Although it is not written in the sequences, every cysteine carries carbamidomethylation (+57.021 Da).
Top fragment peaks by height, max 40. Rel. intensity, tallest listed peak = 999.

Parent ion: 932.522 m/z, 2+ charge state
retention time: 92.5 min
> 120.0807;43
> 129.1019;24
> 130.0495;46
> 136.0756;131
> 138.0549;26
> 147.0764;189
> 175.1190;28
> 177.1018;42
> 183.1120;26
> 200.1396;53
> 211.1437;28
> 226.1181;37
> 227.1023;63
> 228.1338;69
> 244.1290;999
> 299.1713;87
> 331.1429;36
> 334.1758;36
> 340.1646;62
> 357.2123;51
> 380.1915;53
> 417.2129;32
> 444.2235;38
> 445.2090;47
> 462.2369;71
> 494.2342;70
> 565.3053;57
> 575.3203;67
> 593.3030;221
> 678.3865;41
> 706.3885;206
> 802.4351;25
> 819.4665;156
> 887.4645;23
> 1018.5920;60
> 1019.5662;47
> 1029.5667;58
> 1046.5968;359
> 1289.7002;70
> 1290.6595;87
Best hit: QVAYLPPGQNVLLNLPQ
Match probability: 90%
PTMs: none
Molecular formula: C86H138N22O24
Theoretical neutral mass: 1863.0254 Da
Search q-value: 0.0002
Protein match: Prohibitin (408412, A0A7M7GMA7)
Protein positions: 255-271
Organism: Apis mellifera
Observed mass: 1863.029 Da
Peak labels: 147.0764 [y1 +Q]; 244.1290 [y2 +P]; 357.2123 [y3 +L]; 228.1338 [b2 +QV]; 299.1713 [b3 +A]; 462.2369 [b4 +Y]; 575.3203 [b5 +L]; 130.0495 [y1-17]; 226.1181 [y2-18]; 227.1023 [y2-17]; 444.2235 [b4-18]; 445.2090 [b4-17]; 200.1396 [a2]; 211.1437 [LP internal]; 334.1758 [VAY internal]; 380.1915 [PPGQ internal]; 494.2342 [PPGQN internal]; 593.3030 [PPGQNV internal]; 136.0756 [immonium Y]

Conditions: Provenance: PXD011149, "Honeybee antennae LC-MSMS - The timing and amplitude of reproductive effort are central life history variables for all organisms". Species: Apis mellifera. The proteins underwent trypsin digestion. Spectra from Q Exactive.